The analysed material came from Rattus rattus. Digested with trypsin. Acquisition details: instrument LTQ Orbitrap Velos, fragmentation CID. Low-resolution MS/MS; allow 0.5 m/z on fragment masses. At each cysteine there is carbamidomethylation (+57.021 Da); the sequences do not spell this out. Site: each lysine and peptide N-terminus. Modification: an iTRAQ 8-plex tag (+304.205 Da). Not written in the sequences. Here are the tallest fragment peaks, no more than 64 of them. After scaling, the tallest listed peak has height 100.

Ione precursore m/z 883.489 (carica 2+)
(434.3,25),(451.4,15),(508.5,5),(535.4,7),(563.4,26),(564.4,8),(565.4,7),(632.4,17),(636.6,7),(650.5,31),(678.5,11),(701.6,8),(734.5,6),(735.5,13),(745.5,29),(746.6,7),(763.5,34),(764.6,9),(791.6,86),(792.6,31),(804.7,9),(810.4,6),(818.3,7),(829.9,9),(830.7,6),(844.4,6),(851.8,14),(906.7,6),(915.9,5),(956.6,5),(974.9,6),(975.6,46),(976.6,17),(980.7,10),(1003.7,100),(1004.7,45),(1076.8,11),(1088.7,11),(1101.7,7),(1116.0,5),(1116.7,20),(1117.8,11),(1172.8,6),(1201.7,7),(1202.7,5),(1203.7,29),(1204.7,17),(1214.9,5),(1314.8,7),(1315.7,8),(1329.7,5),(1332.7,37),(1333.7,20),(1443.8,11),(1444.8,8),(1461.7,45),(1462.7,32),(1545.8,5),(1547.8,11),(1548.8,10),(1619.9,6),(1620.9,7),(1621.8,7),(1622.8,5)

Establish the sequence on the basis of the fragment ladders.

The neutral mass calculated from the precursor m/z 883.489 and charge 2+ is 1764.963 Da.

y series, C-terminal residue first, counted from water plus a proton (19.018):
y? 565.4: +546.4 = a gap, perhaps K(+304.21) + N
y? 678.5: +113.1 = L/I
y? 791.6: +113.1 = L/I
y? 906.7: +115.1 = D
y? 1003.7: +97.0 = P
y? 1116.7: +113.0 = L/I
y? 1203.7: +87.0 = S
y? 1332.7: +129.0 = E
Subtracting the last y ion from MH+: 433.3 = E with the terminal +304.21

b-ion series, N-terminus onward, starting at 1.007 (a proton):
b1 434.3: +433.3 = E with the terminal +304.21
b2 563.4: +129.1 = E
b3 650.5: +87.1 = S
b4 763.5: +113.0 = L/I
b6 975.6: +212.1 = a gap, perhaps D + P, or L/I + V
b7 1088.7: +113.1 = L/I
b8 1201.7: +113.0 = L/I
b9 1329.7: +128.0 = Q
End of the b ladder to MH+ - H2O: 418.3 = a gap, left open

These singly charged ions give only part of the sequence: EESLPDLLQ[gap 418.3]. Each L may be isoleucine.

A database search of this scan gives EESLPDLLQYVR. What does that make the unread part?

Gap 418.3 -> YVR (418.233)
Calculated mass 1764.956 Da; observed 1764.963 Da.

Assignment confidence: 90%
Peaks accounted for:
ion	m/z
y4	565.4
y5	678.5
y6	791.6
y7	906.7
y8	1003.7
y9	1116.7
y10	1203.7
y11	1332.7
b1	434.3
b2	563.4
b3	650.5
b4	763.5
b6	975.6
b7	1088.7
b8	1201.7
b9	1329.7
y11-H2O	1314.8
y11-NH3	1315.7
b3-H2O	632.4
b4-H2O	745.5
a2	535.4
a4	735.5
b2 iso1	564.4
b4-H2O iso1	746.6
b4 iso1	764.6
y6 iso1	792.6
b6 iso1	976.6
y8 iso1	1004.7
y9 iso1	1117.8
b8 iso1	1202.7
y10 iso1	1204.7
y11 iso1	1333.7